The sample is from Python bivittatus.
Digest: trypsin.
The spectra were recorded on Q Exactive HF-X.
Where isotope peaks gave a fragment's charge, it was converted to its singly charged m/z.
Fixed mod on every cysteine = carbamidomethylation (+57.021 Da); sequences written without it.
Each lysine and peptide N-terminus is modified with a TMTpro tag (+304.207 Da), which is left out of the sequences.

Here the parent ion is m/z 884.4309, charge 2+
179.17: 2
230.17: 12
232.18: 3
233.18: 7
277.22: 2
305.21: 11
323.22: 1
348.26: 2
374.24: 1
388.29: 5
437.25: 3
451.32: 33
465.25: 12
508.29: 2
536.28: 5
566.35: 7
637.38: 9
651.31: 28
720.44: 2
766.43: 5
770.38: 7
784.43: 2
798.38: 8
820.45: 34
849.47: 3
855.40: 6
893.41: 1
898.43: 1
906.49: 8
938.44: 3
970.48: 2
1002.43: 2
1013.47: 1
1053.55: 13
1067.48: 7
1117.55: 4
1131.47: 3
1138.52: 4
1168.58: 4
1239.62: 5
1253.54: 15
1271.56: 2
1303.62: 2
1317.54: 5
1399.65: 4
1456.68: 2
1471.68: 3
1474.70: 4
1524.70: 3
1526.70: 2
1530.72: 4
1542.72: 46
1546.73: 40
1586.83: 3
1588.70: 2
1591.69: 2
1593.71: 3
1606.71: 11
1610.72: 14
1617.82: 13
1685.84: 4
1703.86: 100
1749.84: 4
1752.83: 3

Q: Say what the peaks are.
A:
m/z 451.32: y1 +K
m/z 566.35: y2 +D
m/z 637.38: y3 +A
m/z 766.43: y4 +E
m/z 970.48: y6 +GM[+15.9949]
m/z 1117.55: y7 +F
m/z 1303.62: y9 +AD
m/z 465.25: b1 +C
m/z 536.28: b2 +A
m/z 651.31: b3 +D
m/z 798.38: b4 +F
m/z 855.40: b5 +G
m/z 1002.43: b6 +M[+15.9949]
m/z 1131.47: b7 +E
m/z 1317.54: b9 +AD
m/z 849.47: y5-CH4SO
m/z 906.49: y6-CH4SO
m/z 1053.55: y7-CH4SO
m/z 1168.58: y8-CH4SO
m/z 1239.62: y9-CH4SO
m/z 938.44: b6-CH4SO
m/z 1067.48: b7-CH4SO
m/z 1138.52: b8-CH4SO
m/z 1253.54: b9-CH4SO
m/z 437.25: a1
m/z 508.29: a2
m/z 770.38: a4
m/z 305.21: whole tag

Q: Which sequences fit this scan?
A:
1) CADFGM[+15.9949]EADK (0.99)